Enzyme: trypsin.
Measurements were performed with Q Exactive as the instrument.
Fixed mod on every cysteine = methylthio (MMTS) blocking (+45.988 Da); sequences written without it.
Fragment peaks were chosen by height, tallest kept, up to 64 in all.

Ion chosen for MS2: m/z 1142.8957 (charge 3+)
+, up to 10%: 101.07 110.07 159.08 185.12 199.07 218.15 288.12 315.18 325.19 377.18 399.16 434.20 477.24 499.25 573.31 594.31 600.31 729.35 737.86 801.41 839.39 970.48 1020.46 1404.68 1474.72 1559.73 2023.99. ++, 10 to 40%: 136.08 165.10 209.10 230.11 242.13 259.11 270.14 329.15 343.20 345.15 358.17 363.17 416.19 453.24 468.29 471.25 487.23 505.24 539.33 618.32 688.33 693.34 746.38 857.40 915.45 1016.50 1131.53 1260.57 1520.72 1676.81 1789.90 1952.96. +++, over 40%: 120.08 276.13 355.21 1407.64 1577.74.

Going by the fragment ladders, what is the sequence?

The 3+ precursor at m/z 1142.8957 corresponds to a neutral mass of 3425.665 Da.

For the y series, read from the C-terminus and start from water plus a proton (19.018):
y2 218.15: +199.13 = possibly A + K (order not shown)
y3 355.21: +137.06 = H
y4 468.29: +113.08 = L/I
y5 539.33: +71.04 = A
y6 688.33: +149.00 = C(+45.99)
y7 801.41: +113.08 = L/I
y8 915.45: +114.04 = N
y9 1016.50: +101.05 = T
y10 1131.53: +115.03 = D
y11 1260.57: +129.04 = E
y12 1407.64: +147.07 = F
y13 1520.72: +113.08 = L/I
y14 1577.74: +57.02 = G
y15 1676.81: +99.07 = V
y16 1789.90: +113.09 = L/I
y17 1952.96: +163.06 = Y
y18 2023.99: +71.03 = A
Difference between MH+ and the last y ion: 1402.68 = an unassigned stretch

b ions in order from the N-terminus, measured from a proton (1.007):
b2 276.13: +275.12 = possibly F + Q, or K + M(+15.99) (order not shown)
b3 363.17: +87.04 = S
b4 434.20: +71.03 = A
b5 505.24: +71.04 = A
b6 618.32: +113.08 = L/I
b(n) 746.38: +128.06 = possibly Q, or A + G (order not shown)
b(n) 1474.72: +728.34 = an unassigned stretch

Between the cleavages of b 746.38 and y 2023.99, by the precursor mass: 657.31 = an unassigned stretch

These singly charged ions give only part of the sequence: {275.12}SAAL{128.06}{657.31}AYLVGLFEDTNLCALH{199.13}. Any L could be I.

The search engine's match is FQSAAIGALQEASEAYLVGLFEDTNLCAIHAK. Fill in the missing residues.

- FQ: calculated 275.127, observed 275.12
- GA: calculated 128.059, observed 128.06
- LQEASE: calculated 657.297, observed 657.31
- AK: calculated 199.132, observed 199.13
Calculated mass 3425.664 Da; observed 3425.665 Da.

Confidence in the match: 99%
What each peak is: 120.08 is immonium F, 1577.74 is y14, 276.13 is b2, 1407.64 is y12, 355.21 is y3, 1676.81 is y15, 136.08 is immonium Y, 1260.57 is y11, 230.11 is int(SAA), 505.24 is b5, 1789.90 is y16, 1016.50 is y9, 1131.53 is y10, 688.33 is y6, 363.17 is b3, 618.32 is b6, 416.19 is b4-H2O, 345.15 is b3-H2O, 1520.72 is y13, 468.29 is y4, 358.17 is int(QSAA), 539.33 is y5, 343.20 is int(SAAI), 1952.96 is y17, 209.10 is int(HA), 746.38 is b8, 487.23 is b5-H2O, 915.45 is y8, 801.41 is y7, 729.35 is b8-NH3, 434.20 is b4, 600.31 is b6-H2O, 218.15 is y2, 477.24 is a5, 288.12 is int(EAS), 101.07 is immonium Q, 1474.72 is b15, 159.08 is int(SA), 2023.99 is y18, 110.07 is immonium H, 1559.73 is y14-H2O